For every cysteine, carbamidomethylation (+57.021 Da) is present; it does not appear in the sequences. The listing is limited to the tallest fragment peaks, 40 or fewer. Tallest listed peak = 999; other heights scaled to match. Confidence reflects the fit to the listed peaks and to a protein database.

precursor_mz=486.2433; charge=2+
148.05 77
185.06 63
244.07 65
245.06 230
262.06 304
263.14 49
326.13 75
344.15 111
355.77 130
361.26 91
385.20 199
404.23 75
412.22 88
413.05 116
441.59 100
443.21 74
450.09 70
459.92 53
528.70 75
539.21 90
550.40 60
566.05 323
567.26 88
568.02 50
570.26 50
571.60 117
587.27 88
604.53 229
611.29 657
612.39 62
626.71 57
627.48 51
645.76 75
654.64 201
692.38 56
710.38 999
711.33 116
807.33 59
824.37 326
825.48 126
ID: RLDPEVNE (99%)
Mods: none; Formula: C40H66N12O16; Theoretical neutral mass: 970.4720 Da; Precursor error: +0.1 ppm; Matched intensity: 63%; Protein: Orotate phosphoribosyltransferase (ura5, O94331); Protein positions: 159-166; Taxon: Schizosaccharomyces pombe; Observed mass: 970.472 Da; Stretches of unproven order: R1-D3, P4-E5
Identified fragments:
mz,ion
148.05,y1
244.07,y2-H2O
245.06,y2-NH3
262.06,y2
344.15,y3-NH3
355.77,b6^2+
361.26,y3
385.20,b3
570.26,y5-NH3
587.27,y5
611.29,b5
612.39,b5 M+1
692.38,b6-H2O
710.38,b6
711.33,b6 M+1
807.33,b7-NH3
824.37,b7
825.48,b7 M+1

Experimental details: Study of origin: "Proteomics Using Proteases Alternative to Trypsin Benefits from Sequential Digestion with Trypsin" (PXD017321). Sampled organism(s): Schizosaccharomyces pombe OY26. Recorded for this sample: strain: oy26; material: whole cell lysate; extract: in-gel digest with GluC. The protease here was Glu-C. MS2 spectra: CID, acquired on LTQ Orbitrap Elite. Fragment m/z values are accurate only to about 0.5.